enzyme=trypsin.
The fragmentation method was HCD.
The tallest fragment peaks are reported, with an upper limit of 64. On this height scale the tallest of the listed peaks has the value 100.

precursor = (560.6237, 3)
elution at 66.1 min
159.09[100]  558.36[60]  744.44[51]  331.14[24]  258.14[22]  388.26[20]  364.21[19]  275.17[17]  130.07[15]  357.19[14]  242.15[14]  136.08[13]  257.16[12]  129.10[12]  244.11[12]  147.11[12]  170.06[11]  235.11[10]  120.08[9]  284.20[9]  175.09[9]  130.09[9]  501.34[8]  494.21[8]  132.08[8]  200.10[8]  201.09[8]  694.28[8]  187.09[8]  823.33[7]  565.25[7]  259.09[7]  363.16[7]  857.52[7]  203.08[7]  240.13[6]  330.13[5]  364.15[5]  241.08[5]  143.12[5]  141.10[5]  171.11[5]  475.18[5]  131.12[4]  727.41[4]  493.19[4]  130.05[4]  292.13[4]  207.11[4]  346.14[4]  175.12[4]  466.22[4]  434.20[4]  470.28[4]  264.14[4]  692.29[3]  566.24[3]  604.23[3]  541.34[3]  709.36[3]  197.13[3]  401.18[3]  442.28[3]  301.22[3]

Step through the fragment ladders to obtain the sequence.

The uncharged mass of the precursor at m/z 560.6237 (3+) is 1678.849 Da.

The y ladder begins at 19.018 (water plus a proton) and is read from the C-terminus:
y1 147.11: +128.09 = K
y2 275.17: +128.06 = Q
y3 388.26: +113.09 = L/I
y4 501.34: +113.08 = L/I
y5 558.36: +57.02 = G
y6 744.44: +186.08 = W
y7 857.52: +113.08 = L/I
From the final y ion to the full peptide (MH+): 822.34 = a gap, left open

b ladder as read from the N-terminus, with a proton (1.007) as the base:
b2 203.08: +202.07 = maybe A + M, or C + V, or D + S; order not shown
b3 331.14: +128.06 = Q
b4 494.21: +163.07 = Y
b5 565.25: +71.04 = A
b6 694.28: +129.03 = E
b7 823.33: +129.05 = E

Partial sequence: {202.07}QYAEELWGLLQK. Read L as L or I.

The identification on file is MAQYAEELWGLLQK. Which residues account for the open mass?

- MA: calculated 202.078, observed 202.07
Total: 1678.839 Da calculated, 1678.849 Da from the precursor.

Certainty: fairly confident, 90%
What each peak is:
129.10  y1-H2O
130.09  y1-NH3
136.08  imm Y
143.12  internal-GL-CO
147.11  y1
159.09  imm W
171.11  internal-GL
175.09  a2
200.10  internal-AQ
201.09  internal-AE
203.08  b2
207.11  internal-YA-CO
235.11  internal-YA
241.08  internal-EE-H2O
242.15  internal-LQ
244.11  internal-WG
257.16  y2-H2O
258.14  y2-NH3
259.09  internal-EE
264.14  internal-QY-CO
275.17  y2
284.20  internal-GLL
292.13  internal-QY
330.13  internal-AEE
331.14  b3
346.14  internal-YAE-H2O
357.19  internal-LWG
363.16  internal-AQY
364.15  internal-YAE
364.21  y6-NH3++
388.26  y3
434.20  internal-AQYA
466.22  a4
470.28  internal-LWGL
493.19  internal-YAEE
494.21  b4
501.34  y4
541.34  y5-NH3
558.36  y5
565.25  b5
694.28  b6
727.41  y6-NH3
744.44  y6
823.33  b7
857.52  y7